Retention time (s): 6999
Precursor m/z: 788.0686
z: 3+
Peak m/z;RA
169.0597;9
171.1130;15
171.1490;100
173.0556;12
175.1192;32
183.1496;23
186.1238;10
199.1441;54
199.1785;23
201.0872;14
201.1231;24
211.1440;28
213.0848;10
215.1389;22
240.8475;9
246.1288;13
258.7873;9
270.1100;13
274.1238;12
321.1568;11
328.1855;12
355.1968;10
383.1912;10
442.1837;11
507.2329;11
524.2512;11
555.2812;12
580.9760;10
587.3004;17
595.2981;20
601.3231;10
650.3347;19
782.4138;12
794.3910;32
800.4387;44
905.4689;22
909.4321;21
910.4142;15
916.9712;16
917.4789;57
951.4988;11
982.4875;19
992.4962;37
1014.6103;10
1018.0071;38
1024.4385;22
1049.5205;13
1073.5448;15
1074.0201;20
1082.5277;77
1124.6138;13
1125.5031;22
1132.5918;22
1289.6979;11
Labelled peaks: {"175.12": "y1+ +R", "595.30": "y4+ +AWY", "794.39": "y6+ +AQ", "909.43": "y7+ +D", "1024.44": "y8+ +D", "1125.50": "y9+ +T", "916.97": "y15++", "982.49": "y16++ +M", "1018.01": "y17++ +A", "1082.53": "y18++ +E", "199.14": "b2+ +VV", "328.19": "b3+ +E", "1124.61": "b10+", "321.16": "y2-NH3+", "507.23": "y3-NH3+", "1074.02": "y18-NH3++", "171.15": "a2+", "183.15": "int(PL-CO)", "201.09": "int(EA)", "211.14": "int(PL)", "215.14": "int(LT)"}
Match: VVEAMVRPLELTDDAQAWYR (prob. 99%)
Elemental formula: C105H164N28O32S; Calculated monoisotopic mass: 2361.1787 Da; Precursor mass error: +2.2 ppm; Intensity explained: 53%; Cleavages seen: 11 of 19; Protein: Glutathione synthetase (gshB, Q1LRU7); Location: 48-67; Observed mass: 2361.184 Da; Specificity: one end was not made by the enzyme

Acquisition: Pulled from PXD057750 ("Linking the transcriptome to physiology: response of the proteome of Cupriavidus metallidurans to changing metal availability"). Species sampled: Cupriavidus metallidurans CH34. Sample conditions: medium: Tris-buffered mineral salt medium with sodium gluconate. The proteins underwent trypsin digestion. Instrument used: Orbitrap Exploris 480. Fragmentation used: HCD.